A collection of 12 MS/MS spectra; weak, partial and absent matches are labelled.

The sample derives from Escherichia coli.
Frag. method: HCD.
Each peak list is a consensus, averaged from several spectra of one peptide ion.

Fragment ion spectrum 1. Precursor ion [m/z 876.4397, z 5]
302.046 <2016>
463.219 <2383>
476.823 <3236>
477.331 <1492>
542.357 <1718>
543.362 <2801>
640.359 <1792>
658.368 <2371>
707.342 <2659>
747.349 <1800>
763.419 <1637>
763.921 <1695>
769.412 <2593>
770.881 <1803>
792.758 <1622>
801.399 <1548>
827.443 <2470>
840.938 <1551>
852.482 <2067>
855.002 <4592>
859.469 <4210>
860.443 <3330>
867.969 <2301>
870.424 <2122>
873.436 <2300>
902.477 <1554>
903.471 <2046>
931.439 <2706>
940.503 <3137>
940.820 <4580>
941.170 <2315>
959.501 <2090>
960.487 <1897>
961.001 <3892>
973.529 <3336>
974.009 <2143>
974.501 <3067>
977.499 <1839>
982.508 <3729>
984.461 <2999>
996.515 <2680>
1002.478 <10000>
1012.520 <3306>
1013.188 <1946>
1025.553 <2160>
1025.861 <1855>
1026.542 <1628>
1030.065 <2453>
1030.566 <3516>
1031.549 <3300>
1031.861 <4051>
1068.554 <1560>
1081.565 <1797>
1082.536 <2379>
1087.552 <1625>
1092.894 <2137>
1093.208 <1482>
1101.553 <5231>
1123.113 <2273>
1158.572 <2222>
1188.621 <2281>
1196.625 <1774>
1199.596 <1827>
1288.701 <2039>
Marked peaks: 476.823 (y9^2), 477.331 (y9^2 13C), 707.342 (b14-NH3^2), 763.419 (y15^2), 763.921 (y15^2 13C), 770.881 (b15-H2O^2), 792.758 (y22^3), 859.469 (y24^3), 902.477 (y25^3), 931.439 (b8), 940.820 (y26^3), 941.170 (y26^3 13C), 973.529 (y18^2), 984.461 (b9-H2O), 1002.478 (b9), 1012.520 (y28^3), 1030.065 (y19^2), 1030.566 (y19^2 13C), 1031.549 (y29^3), 1093.208 (y31^3), 1101.553 (b10), 1123.113 (y21^2), 1158.572 (b11), 1188.621 (y22^2), 1288.701 (y24^2)
Call: ELGMHSYLAVGQGSQN[Deamidated]ESLMSVIEYKGNASEDARPIVLVGK (strong, 85%); or other (very weak, 15%)

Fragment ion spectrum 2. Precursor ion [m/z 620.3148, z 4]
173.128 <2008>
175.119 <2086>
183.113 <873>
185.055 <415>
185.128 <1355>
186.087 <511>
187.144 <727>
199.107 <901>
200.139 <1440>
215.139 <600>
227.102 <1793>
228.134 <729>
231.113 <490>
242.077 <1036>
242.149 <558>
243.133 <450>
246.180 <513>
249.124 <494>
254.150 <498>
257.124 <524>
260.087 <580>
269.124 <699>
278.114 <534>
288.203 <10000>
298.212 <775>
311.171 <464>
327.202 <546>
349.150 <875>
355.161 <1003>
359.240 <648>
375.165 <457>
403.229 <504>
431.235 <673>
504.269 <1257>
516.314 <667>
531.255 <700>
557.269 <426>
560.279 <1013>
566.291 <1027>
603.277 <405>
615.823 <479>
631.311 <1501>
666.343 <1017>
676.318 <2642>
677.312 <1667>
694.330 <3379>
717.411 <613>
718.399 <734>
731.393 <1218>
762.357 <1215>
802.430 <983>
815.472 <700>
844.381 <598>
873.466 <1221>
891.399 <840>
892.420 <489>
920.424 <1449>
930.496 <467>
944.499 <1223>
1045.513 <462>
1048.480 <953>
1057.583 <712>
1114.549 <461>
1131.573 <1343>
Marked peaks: 175.119 (y1), 199.107 (PE-CO internal), 200.139 (QV-CO internal), 227.102 (PE internal), 228.134 (QV internal), 249.124 (a2), 288.203 (y2), 355.161 (PEQ internal), 403.229 (y3), 516.314 (y4), 566.291 (y10^2), 615.823 (y11^2), 666.343 (y12^2), 676.318 (b5-H2O), 677.312 (b5-H2O 13C), 694.330 (b5), 815.472 (y7), 892.420 (a7), 920.424 (b7), 930.496 (y8), 1048.480 (b8), 1114.549 (y10-NH3), 1131.573 (y10)
Call: EFRFNPEQVTVSNDNGKLDIR (very strong, 99%)

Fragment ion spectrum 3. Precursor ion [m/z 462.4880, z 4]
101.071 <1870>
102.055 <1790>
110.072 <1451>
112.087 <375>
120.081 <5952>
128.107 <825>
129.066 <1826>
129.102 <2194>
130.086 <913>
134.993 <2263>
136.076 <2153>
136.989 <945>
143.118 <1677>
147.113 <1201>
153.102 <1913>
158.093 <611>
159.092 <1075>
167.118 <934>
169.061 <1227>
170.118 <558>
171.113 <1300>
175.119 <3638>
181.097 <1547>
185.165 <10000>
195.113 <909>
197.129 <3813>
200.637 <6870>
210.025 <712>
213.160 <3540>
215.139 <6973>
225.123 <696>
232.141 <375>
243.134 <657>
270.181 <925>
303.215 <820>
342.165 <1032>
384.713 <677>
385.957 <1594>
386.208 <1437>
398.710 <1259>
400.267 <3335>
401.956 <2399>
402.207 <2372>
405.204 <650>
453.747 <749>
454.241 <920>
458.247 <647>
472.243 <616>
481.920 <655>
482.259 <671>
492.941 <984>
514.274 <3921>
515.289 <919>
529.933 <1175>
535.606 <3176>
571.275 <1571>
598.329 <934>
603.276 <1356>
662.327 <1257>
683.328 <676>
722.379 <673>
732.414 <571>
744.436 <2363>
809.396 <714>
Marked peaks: 101.071 (imm Q), 102.055 (a1), 112.087 (imm R-NH3), 120.081 (imm F), 158.093 (y1-NH3), 175.119 (y1), 200.637 (y3^2), 215.139 (a2), 225.123 (b2-H2O), 243.134 (b2), 303.215 (y2), 400.267 (y3), 401.956 (y13^4), 402.207 (y10^3), 405.204 (y6^2), 454.241 (y11^3), 514.274 (IPM[Oxidation]R internal), 515.289 (y4), 535.606 (y13^3), 598.329 (y5-CH4SO), 662.327 (y5), 683.328 (PM[Oxidation]RPGQ internal), 809.396 (y6)
Call: EIPM[Oxidation]RPGQLFM[Oxidation]DPKR (very strong, 99%)

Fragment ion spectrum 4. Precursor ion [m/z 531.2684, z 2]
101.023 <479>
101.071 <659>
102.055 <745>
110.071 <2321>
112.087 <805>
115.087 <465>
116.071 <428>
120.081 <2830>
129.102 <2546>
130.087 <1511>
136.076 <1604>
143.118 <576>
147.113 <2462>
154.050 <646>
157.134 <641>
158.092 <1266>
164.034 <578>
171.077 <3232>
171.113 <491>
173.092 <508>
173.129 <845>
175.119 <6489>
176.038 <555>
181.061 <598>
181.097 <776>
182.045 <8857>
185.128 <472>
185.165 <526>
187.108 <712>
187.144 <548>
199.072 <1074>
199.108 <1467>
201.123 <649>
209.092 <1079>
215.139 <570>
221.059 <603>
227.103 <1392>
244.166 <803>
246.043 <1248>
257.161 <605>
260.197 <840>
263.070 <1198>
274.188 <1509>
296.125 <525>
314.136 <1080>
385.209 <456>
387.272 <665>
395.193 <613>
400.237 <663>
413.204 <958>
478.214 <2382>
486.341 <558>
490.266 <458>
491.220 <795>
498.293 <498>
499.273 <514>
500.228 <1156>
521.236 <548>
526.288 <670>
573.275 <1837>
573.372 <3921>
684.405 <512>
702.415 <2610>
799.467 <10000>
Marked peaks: 102.055 (imm E), 112.087 (imm R-NH3), 158.092 (y1-NH3), 175.119 (y1), 199.072 (b2-CH4SO), 257.161 (y2-NH3), 263.070 (b2), 274.188 (y2), 296.125 (b3-CH4SO), 314.136 (PES internal), 387.272 (y3), 400.237 (y7^2), 413.204 (PESV internal), 486.341 (y4), 499.273 (p-CH4SO^2), 526.288 (PESVL internal), 573.372 (y5), 684.405 (y6-H2O), 702.415 (y6), 799.467 (y7)
Call: DM[Oxidation]PESVLVR (very strong, 99%)

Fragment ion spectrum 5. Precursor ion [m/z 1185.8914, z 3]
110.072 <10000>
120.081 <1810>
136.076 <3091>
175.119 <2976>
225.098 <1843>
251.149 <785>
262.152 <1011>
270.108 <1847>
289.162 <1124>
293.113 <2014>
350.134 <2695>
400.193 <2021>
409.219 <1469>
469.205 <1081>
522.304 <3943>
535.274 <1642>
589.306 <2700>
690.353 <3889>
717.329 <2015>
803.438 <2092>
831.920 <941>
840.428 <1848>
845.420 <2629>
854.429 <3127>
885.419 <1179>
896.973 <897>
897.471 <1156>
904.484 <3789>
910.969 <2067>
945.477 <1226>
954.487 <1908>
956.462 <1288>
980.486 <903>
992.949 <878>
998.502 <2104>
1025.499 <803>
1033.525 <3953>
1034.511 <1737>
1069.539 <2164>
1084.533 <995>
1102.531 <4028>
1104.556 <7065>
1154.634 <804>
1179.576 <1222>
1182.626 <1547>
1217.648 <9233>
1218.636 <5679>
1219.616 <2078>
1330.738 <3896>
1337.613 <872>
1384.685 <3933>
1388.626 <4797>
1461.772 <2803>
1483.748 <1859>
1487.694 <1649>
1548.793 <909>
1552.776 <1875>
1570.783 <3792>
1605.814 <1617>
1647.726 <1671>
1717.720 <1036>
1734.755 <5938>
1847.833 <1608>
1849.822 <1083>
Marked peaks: 110.072 (imm H), 120.081 (imm F), 136.076 (imm Y), 175.119 (y1), 225.098 (SH internal), 251.149 (HI internal), 262.152 (y2), 400.193 (b3), 409.219 (y3), 522.304 (y4), 535.274 (b10^2), 717.329 (b6), 845.420 (b16-H2O^2), 854.429 (b16^2), 885.419 (b8), 910.969 (b17^2), 945.477 (b18-H2O^2), 954.487 (b18^2), 980.486 (b9-H2O), 998.502 (b9), 1025.499 (b19-H2O^2), 1034.511 (b19^2), 1069.539 (b10), 1084.533 (y9-H2O), 1102.531 (y9), 1154.634 (a11), 1182.626 (b11), 1384.685 (b13), 1483.748 (b14), 1552.776 (b15-H2O), 1570.783 (b15), 1717.720 (y15-H2O)
Call: ENRPGYPAIAISDVSHISC[Carbamidomethyl]VGN[Deamidated]DFGFNDIFSR (strong, 95%); or ENRPGYPAIAISDVSHISC[Carbamidomethyl]VGNDFGFN[Deamidated]DIFSR (very weak, 5%)

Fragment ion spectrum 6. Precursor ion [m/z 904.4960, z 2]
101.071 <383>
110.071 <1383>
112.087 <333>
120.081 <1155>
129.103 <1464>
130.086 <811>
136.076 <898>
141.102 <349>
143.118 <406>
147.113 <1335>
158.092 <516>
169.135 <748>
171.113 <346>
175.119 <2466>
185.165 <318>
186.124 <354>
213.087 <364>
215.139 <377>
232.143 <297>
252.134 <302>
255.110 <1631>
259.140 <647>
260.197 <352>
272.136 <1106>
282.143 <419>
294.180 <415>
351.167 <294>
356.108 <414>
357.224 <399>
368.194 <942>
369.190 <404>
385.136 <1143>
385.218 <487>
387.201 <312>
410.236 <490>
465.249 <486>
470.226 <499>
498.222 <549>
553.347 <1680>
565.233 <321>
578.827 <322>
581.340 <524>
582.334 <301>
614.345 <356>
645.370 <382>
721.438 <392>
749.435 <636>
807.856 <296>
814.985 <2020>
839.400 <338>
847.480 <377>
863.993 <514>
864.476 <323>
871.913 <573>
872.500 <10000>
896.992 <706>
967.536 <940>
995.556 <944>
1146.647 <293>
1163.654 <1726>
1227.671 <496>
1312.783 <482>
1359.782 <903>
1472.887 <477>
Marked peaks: 101.071 (imm Q), 112.087 (imm R-NH3), 158.092 (y1-NH3), 175.119 (y1), 255.110 (b2-NH3), 259.140 (y2-NH3), 272.136 (b2), 294.180 (PVP internal), 357.224 (a3), 368.194 (b3-NH3), 369.190 (b3-NH3 13C), 385.218 (b3), 387.201 (y3-NH3), 465.249 (b4-NH3), 553.347 (a5), 581.340 (b5), 582.334 (b11^2), 614.345 (y12^2), 645.370 (y6), 721.438 (a7), 749.435 (b7), 872.500 (p-CH4SO^2), 995.556 (y10-CH4SO), 1146.647 (b11-NH3), 1163.654 (b11), 1227.671 (y12), 1359.782 (y14-CH4SO)
Call: DRLPVPAPM[Oxidation]AVGAIQTR (strong, 90%)

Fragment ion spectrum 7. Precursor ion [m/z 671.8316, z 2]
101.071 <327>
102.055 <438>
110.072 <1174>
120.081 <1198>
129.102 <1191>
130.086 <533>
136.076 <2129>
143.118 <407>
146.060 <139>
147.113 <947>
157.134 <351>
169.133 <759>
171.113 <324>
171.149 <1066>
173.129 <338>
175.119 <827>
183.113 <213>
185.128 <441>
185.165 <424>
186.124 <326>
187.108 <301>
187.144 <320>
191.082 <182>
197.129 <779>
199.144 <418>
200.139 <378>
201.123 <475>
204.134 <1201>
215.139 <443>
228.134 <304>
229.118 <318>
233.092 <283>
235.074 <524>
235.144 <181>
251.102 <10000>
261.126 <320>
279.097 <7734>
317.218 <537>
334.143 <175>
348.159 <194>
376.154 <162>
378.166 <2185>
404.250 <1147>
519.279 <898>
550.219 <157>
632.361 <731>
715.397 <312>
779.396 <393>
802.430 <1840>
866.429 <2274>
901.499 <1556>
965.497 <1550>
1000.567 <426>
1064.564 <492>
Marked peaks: 129.102 (y1-H2O), 130.086 (y1-NH3), 136.076 (imm Y), 143.118 (LG-CO internal), 147.113 (y1), 171.113 (LG internal), 171.149 (VV-CO internal), 173.129 (SL-CO internal), 183.113 (SL-H2O internal), 186.124 (y2-H2O), 187.108 (y2-NH3), 199.144 (VV internal), 201.123 (SL internal), 204.134 (y2), 229.118 (LD internal), 235.074 (SM[Oxidation] internal), 251.102 (a2), 261.126 (M[Oxidation]L internal), 279.097 (b2), 317.218 (y3), 334.143 (VSM[Oxidation] internal), 348.159 (SM[Oxidation]L internal), 376.154 (M[Oxidation]LD internal), 378.166 (b3), 404.250 (y4), 519.279 (y5), 632.361 (y6), 715.397 (y7-CH4SO), 779.396 (y7), 802.430 (y8-CH4SO), 866.429 (y8), 901.499 (y9-CH4SO), 965.497 (y9), 1000.567 (y10-CH4SO), 1064.564 (y10)
Call: DYVVSM[Oxidation]LDSLGK (very strong, 99%)

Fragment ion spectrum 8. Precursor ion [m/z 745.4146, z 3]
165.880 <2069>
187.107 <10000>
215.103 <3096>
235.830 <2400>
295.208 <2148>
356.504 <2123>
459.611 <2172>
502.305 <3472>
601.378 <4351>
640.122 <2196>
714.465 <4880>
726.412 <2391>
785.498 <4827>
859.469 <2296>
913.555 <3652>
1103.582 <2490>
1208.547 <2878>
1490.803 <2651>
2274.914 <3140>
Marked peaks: 187.107 (a2), 215.103 (b2), 502.305 (y4), 601.378 (y5), 714.465 (y6), 785.498 (y7), 859.469 (b8), 913.555 (y8)
Call: DVAQLKGFYDAIQALVAQRK (strong, 90%)

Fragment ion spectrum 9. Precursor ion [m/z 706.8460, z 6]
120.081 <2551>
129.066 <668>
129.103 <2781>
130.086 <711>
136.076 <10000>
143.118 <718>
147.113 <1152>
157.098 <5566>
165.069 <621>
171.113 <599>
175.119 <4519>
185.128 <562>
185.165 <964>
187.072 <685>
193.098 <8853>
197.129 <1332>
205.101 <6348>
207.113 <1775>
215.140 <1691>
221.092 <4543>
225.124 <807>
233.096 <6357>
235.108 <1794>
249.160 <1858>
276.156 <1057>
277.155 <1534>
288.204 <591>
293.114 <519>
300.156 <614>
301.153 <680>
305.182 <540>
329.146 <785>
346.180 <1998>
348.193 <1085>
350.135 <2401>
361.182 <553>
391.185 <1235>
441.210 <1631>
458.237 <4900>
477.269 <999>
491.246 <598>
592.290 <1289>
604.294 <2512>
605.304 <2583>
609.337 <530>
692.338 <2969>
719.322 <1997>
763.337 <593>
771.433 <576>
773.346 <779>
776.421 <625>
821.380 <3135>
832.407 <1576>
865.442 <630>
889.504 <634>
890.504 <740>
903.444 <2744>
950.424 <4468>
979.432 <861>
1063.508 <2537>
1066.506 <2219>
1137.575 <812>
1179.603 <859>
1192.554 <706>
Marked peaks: 120.081 (imm F), 136.076 (imm Y), 175.119 (y1), 215.140 (a2), 225.124 (b2-H2O), 350.135 (GYE internal), 361.182 (y3), 441.210 (y4-NH3), 458.237 (y4), 605.304 (y5), 692.338 (y6), 821.380 (y7), 950.424 (y8), 1063.508 (y9), 1192.554 (y10)
Call: EIELESLSKELAGVSEVSFTEFAAEKGYELEESFPADR (weak, 60%); or other (weak, 40%)

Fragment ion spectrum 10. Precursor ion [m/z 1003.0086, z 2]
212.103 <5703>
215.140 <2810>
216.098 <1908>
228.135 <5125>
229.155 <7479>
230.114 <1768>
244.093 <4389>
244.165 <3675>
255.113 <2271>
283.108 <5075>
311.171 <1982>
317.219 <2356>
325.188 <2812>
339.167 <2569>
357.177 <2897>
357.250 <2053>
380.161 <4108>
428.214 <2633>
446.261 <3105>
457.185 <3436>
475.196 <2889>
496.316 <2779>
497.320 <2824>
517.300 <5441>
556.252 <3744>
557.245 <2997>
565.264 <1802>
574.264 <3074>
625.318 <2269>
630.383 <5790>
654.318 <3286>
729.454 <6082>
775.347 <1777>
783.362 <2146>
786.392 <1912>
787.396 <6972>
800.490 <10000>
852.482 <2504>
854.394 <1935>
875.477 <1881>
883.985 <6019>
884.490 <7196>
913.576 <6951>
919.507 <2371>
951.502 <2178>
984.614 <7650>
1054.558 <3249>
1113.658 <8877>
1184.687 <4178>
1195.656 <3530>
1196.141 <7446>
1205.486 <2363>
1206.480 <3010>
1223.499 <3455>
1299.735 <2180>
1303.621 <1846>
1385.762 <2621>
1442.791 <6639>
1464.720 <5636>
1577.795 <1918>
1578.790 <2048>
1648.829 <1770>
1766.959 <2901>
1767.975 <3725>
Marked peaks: 216.098 (a2), 244.093 (b2), 244.165 (y2), 339.167 (b3-H2O), 357.177 (b3), 357.250 (y3), 428.214 (b4), 1464.720 (y12), 1577.795 (y13), 1578.790 (y13 13C)
Call: ENIALGTEQEFWMVLPK (strong, 90%)

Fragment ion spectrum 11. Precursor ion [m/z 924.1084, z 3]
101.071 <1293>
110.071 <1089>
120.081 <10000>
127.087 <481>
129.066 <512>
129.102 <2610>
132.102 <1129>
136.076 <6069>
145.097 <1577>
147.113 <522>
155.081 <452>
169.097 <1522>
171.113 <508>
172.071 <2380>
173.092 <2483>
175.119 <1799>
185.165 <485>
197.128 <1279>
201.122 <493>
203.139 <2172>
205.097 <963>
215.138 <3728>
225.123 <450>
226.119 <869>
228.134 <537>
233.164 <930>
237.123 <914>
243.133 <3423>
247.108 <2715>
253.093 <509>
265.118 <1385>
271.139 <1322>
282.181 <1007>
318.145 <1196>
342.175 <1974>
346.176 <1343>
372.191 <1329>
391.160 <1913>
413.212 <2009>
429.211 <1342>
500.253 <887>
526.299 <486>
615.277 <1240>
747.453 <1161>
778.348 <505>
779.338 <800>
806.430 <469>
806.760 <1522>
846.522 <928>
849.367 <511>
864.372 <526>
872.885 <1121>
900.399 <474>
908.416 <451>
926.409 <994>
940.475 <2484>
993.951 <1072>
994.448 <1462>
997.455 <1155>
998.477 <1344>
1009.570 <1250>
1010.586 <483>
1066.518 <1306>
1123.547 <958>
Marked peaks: 101.071 (imm Q), 110.071 (imm H), 120.081 (imm F), 132.102 (y1), 136.076 (imm Y), 203.139 (y2), 215.138 (a2), 225.123 (b2-H2O), 243.133 (b2), 342.175 (NVQ internal), 372.191 (b3-H2O), 391.160 (FGAD internal), 413.212 (ANVQ internal), 429.211 (b4-H2O), 500.253 (b5-H2O), 615.277 (b6-H2O), 778.348 (b7-H2O), 849.367 (b8-H2O), 993.951 (b19^2), 994.448 (b19^2 13C)
Call: ELFGADYANVQPHSGSQANFAVYTAL (weak, 60%); or other (weak, 40%)

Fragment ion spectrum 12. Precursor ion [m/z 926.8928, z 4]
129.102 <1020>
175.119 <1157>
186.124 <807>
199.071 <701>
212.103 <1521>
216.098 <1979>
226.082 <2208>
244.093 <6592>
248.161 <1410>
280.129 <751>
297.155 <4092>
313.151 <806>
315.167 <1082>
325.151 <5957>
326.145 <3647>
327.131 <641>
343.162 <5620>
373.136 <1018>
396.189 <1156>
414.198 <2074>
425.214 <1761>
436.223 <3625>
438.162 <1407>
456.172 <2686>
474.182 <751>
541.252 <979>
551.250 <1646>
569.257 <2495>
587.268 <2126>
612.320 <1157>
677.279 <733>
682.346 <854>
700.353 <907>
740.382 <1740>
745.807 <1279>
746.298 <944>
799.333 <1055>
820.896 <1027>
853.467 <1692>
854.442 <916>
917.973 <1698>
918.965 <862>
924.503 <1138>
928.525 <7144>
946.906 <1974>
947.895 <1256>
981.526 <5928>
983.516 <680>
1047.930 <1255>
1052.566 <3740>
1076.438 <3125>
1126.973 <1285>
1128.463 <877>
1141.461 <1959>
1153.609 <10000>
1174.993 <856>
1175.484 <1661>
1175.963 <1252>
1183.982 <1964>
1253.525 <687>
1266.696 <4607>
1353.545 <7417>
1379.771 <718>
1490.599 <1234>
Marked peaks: 129.102 (y1-H2O), 212.103 (PN internal), 216.098 (a2), 226.082 (b2-H2O), 244.093 (b2), 248.161 (y2), 315.167 (a3), 325.151 (b3-H2O), 326.145 (PNN internal), 343.162 (b3), 396.189 (b4-H2O), 414.198 (b4), 425.214 (PNNV internal), 436.223 (y4), 551.250 (y5), 677.279 (y13^2), 745.807 (y14^2), 746.298 (y14^2 13C), 946.906 (y18^2), 1047.930 (y20^2), 1076.438 (y21^2), 1126.973 (y22^2), 1141.461 (y11), 1175.484 (y23-NH3^2), 1183.982 (y23^2), 1253.525 (y25-NH3^2), 1353.545 (y13), 1490.599 (y14)
Call: ENVAPNNVDNN[Deamidated]GVNTGSDGTMLHPDGSSMNNDGMTK (weak, 55%); or ENVAPN[Deamidated]NVDNNGVNTGSDGTMLHPDGSSMNNDGMTK (very weak, 10%); or ENVAPNN[Deamidated]VDNNGVNTGSDGTMLHPDGSSMNNDGMTK (very weak, 10%); or ENVAPNNVDN[Deamidated]NGVNTGSDGTMLHPDGSSMNNDGMTK (very weak, 10%)